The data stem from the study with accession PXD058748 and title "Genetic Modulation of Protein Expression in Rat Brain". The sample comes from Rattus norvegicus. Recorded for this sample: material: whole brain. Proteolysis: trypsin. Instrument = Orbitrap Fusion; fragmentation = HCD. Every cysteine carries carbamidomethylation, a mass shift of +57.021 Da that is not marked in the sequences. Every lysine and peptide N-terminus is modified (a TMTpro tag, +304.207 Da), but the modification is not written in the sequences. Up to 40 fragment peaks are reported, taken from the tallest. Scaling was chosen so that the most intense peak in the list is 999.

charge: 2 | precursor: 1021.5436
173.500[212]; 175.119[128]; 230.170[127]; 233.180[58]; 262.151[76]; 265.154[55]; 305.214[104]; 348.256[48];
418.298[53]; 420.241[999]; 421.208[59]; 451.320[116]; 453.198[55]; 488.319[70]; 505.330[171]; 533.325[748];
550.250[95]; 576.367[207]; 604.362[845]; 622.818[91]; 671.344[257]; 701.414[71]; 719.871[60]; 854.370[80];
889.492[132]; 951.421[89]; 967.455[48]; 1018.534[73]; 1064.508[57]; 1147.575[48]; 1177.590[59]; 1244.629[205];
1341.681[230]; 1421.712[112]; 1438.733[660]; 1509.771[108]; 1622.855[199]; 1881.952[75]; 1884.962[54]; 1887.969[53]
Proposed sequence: DLAPPPEECLQLISR, probability 0.99
Modified residues: only the fixed ones
Elemental formula: C83[13C]7H149N21[15N]2O28S
Monoisotopic mass: 2041.0839 Da
Precursor error: -5.5 ppm
Bond coverage: 11 of 14
Organism: Rattus norvegicus
Measured neutral mass: 2041.073 Da
Stretches of unproven order: C9-Q11
Marked peaks:
ion	m/z
y1	175.119
y2	262.151
y4	488.319
y7	889.492
y8	1018.534
y9	1147.575
y10	1244.629
y10 2+	622.818
y11	1341.681
y11 2+	671.344
y12	1438.733
y12 2+	719.871
y13	1509.771
y14	1622.855
b1	420.241
b2	533.325
b3	604.362
b4	701.414
y12-NH3	1421.712
a2	505.330
a3	576.367
PPPE internal	421.208
PPEE internal	453.198
PPPEE internal	550.250
tag ion	305.214